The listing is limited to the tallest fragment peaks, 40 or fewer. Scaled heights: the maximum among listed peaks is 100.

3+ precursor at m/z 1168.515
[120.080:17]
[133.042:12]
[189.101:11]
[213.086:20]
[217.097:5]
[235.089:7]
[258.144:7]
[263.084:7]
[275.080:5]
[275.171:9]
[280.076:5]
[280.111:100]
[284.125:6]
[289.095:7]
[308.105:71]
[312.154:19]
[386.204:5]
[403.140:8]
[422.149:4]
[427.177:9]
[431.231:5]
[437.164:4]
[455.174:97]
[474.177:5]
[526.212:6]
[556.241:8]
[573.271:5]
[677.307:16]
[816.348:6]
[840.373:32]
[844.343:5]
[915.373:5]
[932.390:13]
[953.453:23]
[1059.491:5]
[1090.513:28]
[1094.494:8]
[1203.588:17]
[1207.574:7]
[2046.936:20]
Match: C[Carbamidomethyl]FFAPDVFNC[Carbamidomethyl]QAPDTGNMEVLHLYGSEEQK
Confidence: 0.90
Modified residues: carbamidomethylation on C1 and carbamidomethylation on C10
Chemical formula: C153H223N39O50S3
Cleavages seen: 11 of 29
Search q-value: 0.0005
Observed mass: 3502.523 Da
Explained peaks:
[120.080:17] imm(F)
[133.042:12] a1
[189.101:11] ?
[213.086:20] int PD
[217.097:5] ?
[235.089:7] ?
[258.144:7] y2-NH3
[263.084:7] ?
[275.080:5] int NC[Carbamidomethyl]
[275.171:9] y2
[280.076:5] ?
[280.111:100] a2
[284.125:6] int APD
[289.095:7] int C[Carbamidomethyl]Q
[308.105:71] b2
[312.154:19] int PDV
[386.204:5] y3-H2O
[403.140:8] int NC[Carbamidomethyl]Q
[422.149:4] int FNC[Carbamidomethyl]
[427.177:9] a3
[431.231:5] ?
[437.164:4] b3-H2O
[455.174:97] b3
[474.177:5] int NC[Carbamidomethyl]QA
[526.212:6] b4
[556.241:8] ?
[573.271:5] ?
[677.307:16] y6
[816.348:6] ?
[840.373:32] y7
[844.343:5] ?
[915.373:5] ?
[932.390:13] ?
[953.453:23] y8
[1059.491:5] y19²⁺
[1090.513:28] y9
[1094.494:8] ?
[1203.588:17] y10
[1207.574:7] ?
[2046.936:20] y18

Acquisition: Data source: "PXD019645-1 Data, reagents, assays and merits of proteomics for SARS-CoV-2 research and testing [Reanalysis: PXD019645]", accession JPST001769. Peptides were generated by digestion with trypsin. Spectrometer: Orbitrap Fusion Lumos.